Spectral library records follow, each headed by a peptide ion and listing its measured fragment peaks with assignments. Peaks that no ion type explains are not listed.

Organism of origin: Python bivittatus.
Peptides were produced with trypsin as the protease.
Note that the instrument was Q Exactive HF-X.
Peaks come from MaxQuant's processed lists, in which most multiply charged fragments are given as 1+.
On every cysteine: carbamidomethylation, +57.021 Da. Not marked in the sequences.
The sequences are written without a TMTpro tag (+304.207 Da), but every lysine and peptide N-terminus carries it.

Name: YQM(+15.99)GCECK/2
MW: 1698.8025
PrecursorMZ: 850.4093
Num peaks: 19
305.214 64 intact tag
440.283 50 a(1)
451.320 50 y(1)
468.278 100 b(1)
568.341 28 a(2)
596.337 73 b(2)
611.352 32 y(2)
679.375 17 b(3)-64
740.395 29 y(3)
743.371 13 b(3)
896.426 22 b(5)-64
900.427 24 y(4)
957.446 60 y(5)
1025.469 28 b(6)-64
1040.484 63 y(6)-64
1104.479 15 y(6)
1168.540 46 y(7)-64
1185.501 8 b(7)-64
1232.539 13 y(7)
ID confidence: 99%

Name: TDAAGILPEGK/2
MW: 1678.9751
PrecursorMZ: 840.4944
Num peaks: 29
305.214 9 intact tag
378.267 1 a(1)
406.262 8 b(1)
451.320 9 y(1)
508.342 24 y(2)
521.289 29 b(2)
564.332 2 a(3)
592.326 15 b(3)
619.374 1 y(3)-18
635.369 3 a(4)
637.384 4 y(3)
663.364 19 b(4)
716.426 3 y(4)-18
720.385 35 b(5)
734.437 100 y(4)
805.474 15 a(6)
815.459 1 b(6)-18
833.469 50 b(6)
847.521 28 y(5)
918.559 4 a(7)
928.539 3 b(7)-18
946.553 50 b(7)
960.605 4 y(6)
1017.626 11 y(7)
1088.664 5 y(8)
1159.701 7 y(9)
1172.649 5 b(9)
1274.729 3 y(10)
1679.982 82 precursor
ID confidence: 99%

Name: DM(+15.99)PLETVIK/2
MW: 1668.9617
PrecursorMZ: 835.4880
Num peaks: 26
305.214 29 intact tag
392.246 22 a(1)
420.241 80 b(1)
451.320 89 y(1)
503.279 24 b(2)-64
564.404 50 y(2)
567.277 24 b(2)
663.472 20 y(3)
713.415 14 b(4)-64
764.520 31 y(4)
777.414 13 b(4)
842.458 23 b(5)-64
893.562 18 y(5)
906.457 13 b(5)
943.505 15 b(6)-64
1006.648 5 y(6)
1007.505 10 b(6)
1042.573 29 b(7)-64
1088.560 4 b(7)-18
1103.699 34 y(7)
1106.572 12 b(7)
1155.658 27 b(8)-64
1186.736 24 y(8)-64
1219.658 9 b(8)
1250.736 5 y(8)
1669.969 100 precursor
ID confidence: 99%